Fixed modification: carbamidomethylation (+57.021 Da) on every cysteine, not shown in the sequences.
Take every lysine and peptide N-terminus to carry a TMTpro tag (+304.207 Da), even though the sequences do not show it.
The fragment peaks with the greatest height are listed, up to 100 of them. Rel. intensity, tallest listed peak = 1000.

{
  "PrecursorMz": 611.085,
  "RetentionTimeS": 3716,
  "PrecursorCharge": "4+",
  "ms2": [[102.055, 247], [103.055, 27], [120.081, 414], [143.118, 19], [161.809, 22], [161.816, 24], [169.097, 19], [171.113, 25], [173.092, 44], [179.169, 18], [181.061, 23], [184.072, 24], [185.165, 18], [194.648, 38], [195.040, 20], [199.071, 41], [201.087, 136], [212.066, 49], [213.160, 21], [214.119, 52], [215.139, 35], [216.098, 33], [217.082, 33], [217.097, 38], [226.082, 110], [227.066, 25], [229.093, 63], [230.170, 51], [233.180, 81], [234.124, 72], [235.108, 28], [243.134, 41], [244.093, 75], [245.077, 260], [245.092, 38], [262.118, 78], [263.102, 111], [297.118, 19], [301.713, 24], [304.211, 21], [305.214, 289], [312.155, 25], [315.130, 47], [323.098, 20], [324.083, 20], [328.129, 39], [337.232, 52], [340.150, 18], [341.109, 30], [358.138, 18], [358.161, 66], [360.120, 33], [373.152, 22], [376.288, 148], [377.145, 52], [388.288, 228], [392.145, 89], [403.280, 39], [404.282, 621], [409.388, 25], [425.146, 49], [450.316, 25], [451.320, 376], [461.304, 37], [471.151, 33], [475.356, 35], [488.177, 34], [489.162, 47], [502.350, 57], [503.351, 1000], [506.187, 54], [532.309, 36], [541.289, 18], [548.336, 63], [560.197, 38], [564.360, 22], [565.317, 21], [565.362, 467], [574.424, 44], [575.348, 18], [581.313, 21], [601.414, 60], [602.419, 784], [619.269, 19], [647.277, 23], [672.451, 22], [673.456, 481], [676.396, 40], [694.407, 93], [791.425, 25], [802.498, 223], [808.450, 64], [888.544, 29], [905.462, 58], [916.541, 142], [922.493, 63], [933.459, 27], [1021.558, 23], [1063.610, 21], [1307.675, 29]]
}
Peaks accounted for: 451.320 -> y1 +K, 565.362 -> y2 +N, 694.407 -> y3 +E, 808.450 -> y4 +N, 922.493 -> y5 +N, 1021.558 -> y6 +V, 404.282 -> b1 +V, 503.351 -> b2 +V, 602.419 -> b3 +V, 673.456 -> b4 +A, 802.498 -> b5 +E, 916.541 -> b6 +N, 1063.610 -> b7 +F, 1307.675 -> b9 +DE, 548.336 -> y2-17, 676.396 -> y3-18, 791.425 -> y4-17, 905.462 -> y5-17, 376.288 -> a1, 475.356 -> a2, 574.424 -> a3, 888.544 -> a6, 143.118 -> internal-VA-28, 171.113 -> internal-VA, 173.092 -> internal-AE-28, 185.165 -> internal-IV-28, 201.087 -> internal-AE, 213.160 -> internal-IV, 214.119 -> internal-VN, 215.139 -> internal-EI-28, 216.098 -> internal-EN-28, 217.082 -> internal-DE-28, 226.082 -> internal-EN-18, 227.066 -> internal-DE-18, 229.093 -> internal-NN, 234.124 -> internal-NF-28, 235.108 -> internal-FD-28, 243.134 -> internal-EI, 244.093 -> internal-EN, 245.077 -> internal-DE, 262.118 -> internal-NF, 263.102 -> internal-FD, 297.118 -> internal-AEN-18, 315.130 -> internal-AEN, 340.150 -> internal-DEI-18, 358.138 -> internal-NNE, 358.161 -> internal-DEI, 377.145 -> internal-NFD, 392.145 -> internal-FDE, 506.187 -> internal-ENFD, 102.055 -> E immonium, 120.081 -> F immonium, 305.214 -> whole tag
Potential peptides:
  VVVAENFDEIVNNENK (prob. 0.99)
Mods: only the fixed ones | Molecular formula: C95[13C]14H175N23[15N]4O35 | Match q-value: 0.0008 | Source protein: Protein disulfide-isomerase A3 (PDIA3, P30101) | Location: 380-395 | Species: Homo sapiens | Order taken from the database: D8-E9

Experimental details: In terms of species, the sample is from Homo sapiens. Conditions of this sample: strain: PC3; fraction: 7. The digestion used trypsin. Tandem mass spectra were obtained on Q Exactive by means of HCD fragmentation.